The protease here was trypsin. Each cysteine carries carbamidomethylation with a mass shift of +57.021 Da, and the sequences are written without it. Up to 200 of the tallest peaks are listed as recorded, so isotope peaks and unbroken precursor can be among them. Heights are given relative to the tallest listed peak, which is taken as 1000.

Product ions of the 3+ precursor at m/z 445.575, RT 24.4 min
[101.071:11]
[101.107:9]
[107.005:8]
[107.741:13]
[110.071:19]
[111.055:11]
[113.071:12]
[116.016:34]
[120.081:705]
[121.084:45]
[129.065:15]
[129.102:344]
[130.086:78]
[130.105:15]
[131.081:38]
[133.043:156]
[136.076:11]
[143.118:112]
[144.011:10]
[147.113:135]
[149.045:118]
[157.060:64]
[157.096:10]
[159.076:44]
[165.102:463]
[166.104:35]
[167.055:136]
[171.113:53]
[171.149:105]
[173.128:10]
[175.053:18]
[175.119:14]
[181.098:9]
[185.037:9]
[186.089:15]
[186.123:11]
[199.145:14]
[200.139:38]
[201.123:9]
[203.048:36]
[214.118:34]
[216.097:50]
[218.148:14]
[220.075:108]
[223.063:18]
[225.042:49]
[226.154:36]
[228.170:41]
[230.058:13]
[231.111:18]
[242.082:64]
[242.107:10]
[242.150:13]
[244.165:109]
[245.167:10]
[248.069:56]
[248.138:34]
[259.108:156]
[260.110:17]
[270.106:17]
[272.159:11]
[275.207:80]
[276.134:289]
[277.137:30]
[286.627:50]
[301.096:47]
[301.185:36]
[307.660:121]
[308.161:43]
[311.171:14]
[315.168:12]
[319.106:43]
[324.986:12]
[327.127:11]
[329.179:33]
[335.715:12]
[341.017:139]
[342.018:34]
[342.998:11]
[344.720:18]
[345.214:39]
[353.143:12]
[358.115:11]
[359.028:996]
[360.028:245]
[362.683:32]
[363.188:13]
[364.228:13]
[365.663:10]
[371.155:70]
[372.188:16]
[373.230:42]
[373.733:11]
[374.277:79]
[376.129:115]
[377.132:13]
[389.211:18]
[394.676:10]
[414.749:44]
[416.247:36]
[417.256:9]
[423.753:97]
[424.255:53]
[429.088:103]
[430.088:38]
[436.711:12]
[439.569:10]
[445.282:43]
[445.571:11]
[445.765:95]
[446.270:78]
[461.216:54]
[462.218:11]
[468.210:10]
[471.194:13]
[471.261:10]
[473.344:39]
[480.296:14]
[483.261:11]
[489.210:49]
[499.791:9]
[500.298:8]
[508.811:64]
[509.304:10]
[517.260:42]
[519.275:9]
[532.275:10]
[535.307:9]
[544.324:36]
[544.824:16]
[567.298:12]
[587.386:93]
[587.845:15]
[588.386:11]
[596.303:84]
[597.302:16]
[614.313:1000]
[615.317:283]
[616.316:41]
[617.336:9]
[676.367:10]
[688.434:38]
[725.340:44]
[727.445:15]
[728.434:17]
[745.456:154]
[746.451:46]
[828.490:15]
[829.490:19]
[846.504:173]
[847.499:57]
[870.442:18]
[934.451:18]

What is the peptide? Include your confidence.
#1 CSAGITGTNVVKK | 0.99

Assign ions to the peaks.
immonium K at 101.107; y1-H2O at 129.102; y1-NH3 at 130.086; y1-H2O 13C at 130.105; a1 at 133.043; y1 at 147.113; int(SAG) at 216.097; a2 at 220.075; b2-H2O at 230.058; int(AGI) at 242.150; b2 at 248.069; int(GIT) at 272.159; y2 at 275.207; b3-H2O at 301.096; int(TNV) at 315.168; b3 at 319.106; int(SAGI) at 329.179; y6-H2O++ at 335.715; y6++ at 344.720; b4-H2O at 358.115; y7-H2O++ at 364.228; int(GTNV) at 372.188; y7++ at 373.230; y7++ 13C at 373.733; y3 at 374.277; b4 at 376.129; b4 13C at 377.132; y8-H2O++ at 414.749; y8++ at 423.753; y8++ 13C at 424.255; precursor-H2O+++ at 439.569; precursor+++ at 445.571; a5 at 461.216; a5 13C at 462.218; b5-H2O at 471.194; y4 at 473.344; y9++ at 480.296; b5 at 489.210; y10++ at 508.811; y11++ at 544.324; y11++ 13C at 544.824; y5 at 587.386; y12++ at 587.845; y5 13C at 588.386; y6 at 688.434; y7-H2O at 727.445; y7-NH3 at 728.434; y7 at 745.456; y8-H2O at 828.490; y8 at 846.504

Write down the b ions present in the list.
b2, b3, b4 and b5.

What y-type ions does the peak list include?
y1, y2, y3, y4, y5, y6, y7, y8, y9, y10, y11 and y12.